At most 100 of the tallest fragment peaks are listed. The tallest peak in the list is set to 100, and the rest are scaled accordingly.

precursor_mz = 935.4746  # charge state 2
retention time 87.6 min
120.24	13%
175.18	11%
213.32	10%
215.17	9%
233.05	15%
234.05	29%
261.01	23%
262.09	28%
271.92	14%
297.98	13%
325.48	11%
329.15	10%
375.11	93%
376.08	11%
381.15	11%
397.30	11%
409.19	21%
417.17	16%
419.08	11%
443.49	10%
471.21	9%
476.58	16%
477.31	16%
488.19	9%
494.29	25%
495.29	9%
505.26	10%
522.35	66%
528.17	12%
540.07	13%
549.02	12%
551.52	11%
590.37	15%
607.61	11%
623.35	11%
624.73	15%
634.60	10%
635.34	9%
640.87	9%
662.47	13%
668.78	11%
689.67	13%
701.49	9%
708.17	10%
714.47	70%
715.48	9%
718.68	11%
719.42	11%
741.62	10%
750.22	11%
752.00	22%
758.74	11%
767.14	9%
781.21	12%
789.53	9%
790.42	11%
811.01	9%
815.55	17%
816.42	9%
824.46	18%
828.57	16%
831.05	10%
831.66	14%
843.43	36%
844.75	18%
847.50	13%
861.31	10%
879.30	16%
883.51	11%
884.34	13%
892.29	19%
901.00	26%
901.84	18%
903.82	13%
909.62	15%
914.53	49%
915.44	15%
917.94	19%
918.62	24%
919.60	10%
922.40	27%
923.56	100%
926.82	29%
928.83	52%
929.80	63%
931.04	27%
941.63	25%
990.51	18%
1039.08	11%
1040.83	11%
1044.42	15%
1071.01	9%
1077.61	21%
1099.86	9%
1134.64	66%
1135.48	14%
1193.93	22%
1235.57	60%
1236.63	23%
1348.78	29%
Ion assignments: 175.18 = y1, 417.17 = y3, 714.47 = y6, 843.43 = y7, 914.53 = y8, 1077.61 = y9, 1134.64 = y10, 1235.57 = y11, 1348.78 = y12, 375.11 = b3, 522.35 = b4, 635.34 = b5, 505.26 = b4-NH3, 719.42 = b6-NH3, 494.29 = a4, 926.82 = parent-H2O++, 120.24 = imm F, 376.08 = b3 isotope, 715.48 = y6 isotope, 915.44 = y8 isotope, 1135.48 = y10 isotope
Putative peptide: IFNFITGYAEPAELER
Assignment confidence: 99%
Could also be: none
Mods: none
Elemental formula: C87H128N20O26
Matched intensity: 34%
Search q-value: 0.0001
From protein: Polyphosphate kinase (ppk, A0A1S1P539)
Protein's organism: Methylorubrum extorquens
Residues the ladder does not order: I1-N3, P11-E13, L14-E15

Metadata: Species of origin: Methylorubrum extorquens PA1. Conditions of this sample: strain: PA1; material: bacterial cells; setting: in planta (Arabidopsis thaliana phyllosphere). The protein sample was treated with trypsin for digestion. Instrument used: Orbitrap Fusion. Fragmentation used: HCD. Fragment tolerance: 0.5 m/z.